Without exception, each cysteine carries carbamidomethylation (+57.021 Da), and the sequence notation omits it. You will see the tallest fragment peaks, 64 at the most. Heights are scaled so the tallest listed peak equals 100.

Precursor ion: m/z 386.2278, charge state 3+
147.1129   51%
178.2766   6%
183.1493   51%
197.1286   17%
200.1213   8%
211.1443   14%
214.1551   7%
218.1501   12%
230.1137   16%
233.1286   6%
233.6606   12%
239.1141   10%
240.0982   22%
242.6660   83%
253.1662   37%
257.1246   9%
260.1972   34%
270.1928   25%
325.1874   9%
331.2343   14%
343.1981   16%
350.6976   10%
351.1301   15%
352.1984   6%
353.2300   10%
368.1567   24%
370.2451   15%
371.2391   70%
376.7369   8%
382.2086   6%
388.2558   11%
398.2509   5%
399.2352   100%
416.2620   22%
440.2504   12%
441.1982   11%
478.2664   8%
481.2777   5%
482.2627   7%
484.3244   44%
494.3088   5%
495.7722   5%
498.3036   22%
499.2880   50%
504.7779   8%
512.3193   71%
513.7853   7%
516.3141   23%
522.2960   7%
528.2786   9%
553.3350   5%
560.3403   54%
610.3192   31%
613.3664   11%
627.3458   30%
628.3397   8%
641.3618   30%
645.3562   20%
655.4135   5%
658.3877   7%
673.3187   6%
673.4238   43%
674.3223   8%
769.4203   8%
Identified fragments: 147.1129 -> y1 +K | 260.1972 -> y2 +I | 388.2558 -> y3 +Q | 516.3141 -> y4 +Q | 645.3562 -> y5 +E | 522.2960 -> y8^2 +REI | 270.1928 -> b2 +LR | 399.2352 -> b3 +E | 200.1213 -> b3^2 | 512.3193 -> b4 +I | 641.3618 -> b5 +E | 769.4203 -> b6 +Q | 370.2451 -> y3-H2O | 498.3036 -> y4-H2O | 499.2880 -> y4-NH3 | 627.3458 -> y5-H2O | 513.7853 -> y8-NH3^2 | 253.1662 -> b2-NH3 | 382.2086 -> b3-NH3 | 494.3088 -> b4-H2O | 371.2391 -> a3 | 484.3244 -> a4 | 613.3664 -> a5 | 257.1246 -> QQ internal | 528.2786 -> REIE internal
Best candidate: LREIEQQIK - firm
Modified residues: none
Molecular formula: C50H89N15O16
Monoisotopic mass: 1155.6612 Da
Explained intensity: 53%
Bond coverage: 8 of 8
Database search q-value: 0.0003
Observed mass: 1155.662 Da

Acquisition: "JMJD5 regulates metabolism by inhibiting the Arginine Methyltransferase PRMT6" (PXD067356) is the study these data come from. Species listed for the study: Homo sapiens and Mus musculus. The proteins were cleaved with trypsin. Mass spectrometer Orbitrap Fusion Lumos, fragmentation HCD.